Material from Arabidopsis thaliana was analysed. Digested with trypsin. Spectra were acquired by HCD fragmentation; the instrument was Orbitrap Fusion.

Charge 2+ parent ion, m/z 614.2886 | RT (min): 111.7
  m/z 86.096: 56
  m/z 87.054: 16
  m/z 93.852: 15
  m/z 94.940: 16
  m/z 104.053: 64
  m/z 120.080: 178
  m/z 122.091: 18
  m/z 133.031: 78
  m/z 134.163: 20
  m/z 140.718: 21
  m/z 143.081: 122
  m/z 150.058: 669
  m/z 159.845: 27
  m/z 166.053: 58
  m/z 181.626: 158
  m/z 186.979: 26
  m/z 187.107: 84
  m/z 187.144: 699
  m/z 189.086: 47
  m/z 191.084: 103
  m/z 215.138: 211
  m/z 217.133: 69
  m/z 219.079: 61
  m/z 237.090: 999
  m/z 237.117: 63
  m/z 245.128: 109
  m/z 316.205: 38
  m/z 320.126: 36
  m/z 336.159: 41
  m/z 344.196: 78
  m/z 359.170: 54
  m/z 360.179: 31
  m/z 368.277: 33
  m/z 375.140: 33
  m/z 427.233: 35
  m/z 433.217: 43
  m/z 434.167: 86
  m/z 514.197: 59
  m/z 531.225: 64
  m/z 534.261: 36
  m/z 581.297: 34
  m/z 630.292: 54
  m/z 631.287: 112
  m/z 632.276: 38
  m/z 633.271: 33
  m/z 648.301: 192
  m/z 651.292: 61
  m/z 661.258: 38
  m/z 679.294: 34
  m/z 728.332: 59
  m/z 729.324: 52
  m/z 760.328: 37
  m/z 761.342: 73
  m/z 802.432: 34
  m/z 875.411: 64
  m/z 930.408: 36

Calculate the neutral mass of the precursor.
It comes to 1226.563 Da, via (m/z − 1.00728) × 2.

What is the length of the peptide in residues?
It contains 11 residues.

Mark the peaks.
| m/z | ion |
|---|---|
| 86.096 | imm(L/I) |
| 87.054 | imm(N) |
| 104.053 | imm(M) |
| 120.080 | imm(F) |
| 150.058 | y1+ |
| 187.107 | int. VS |
| 187.144 | a2+ |
| 215.138 | b2+ |
| 217.133 | int. PF-CO |
| 219.079 | y2-H2O+ |
| 237.090 | y2+ |
| 245.128 | int. PF |
| 320.126 | int. FGD |
| 336.159 | y3+ |
| 344.196 | b3-H2O+ |
| 359.170 | int. NPF |
| 434.167 | int. FGDN |
| 534.261 | b5+ |
| 630.292 | b6-H2O+ |
| 648.301 | b6+ |
| 728.332 | b7-NH3+ |

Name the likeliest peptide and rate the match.
TIFGDNPFVSM
Reliability: 99%
Alternatives: nothing close

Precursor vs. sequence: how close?
Compared with the calculated m/z (614.2894), the error amounts to -1.2 ppm.

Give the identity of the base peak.
Assignment for m/z 237.090: y2+, i.e. the last 2 residues (SM), charge 1+.

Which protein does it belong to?
S-alkyl-thiohydroximate lyase SUR1 (SUR1, Q9SIV0), residues 249 to 259.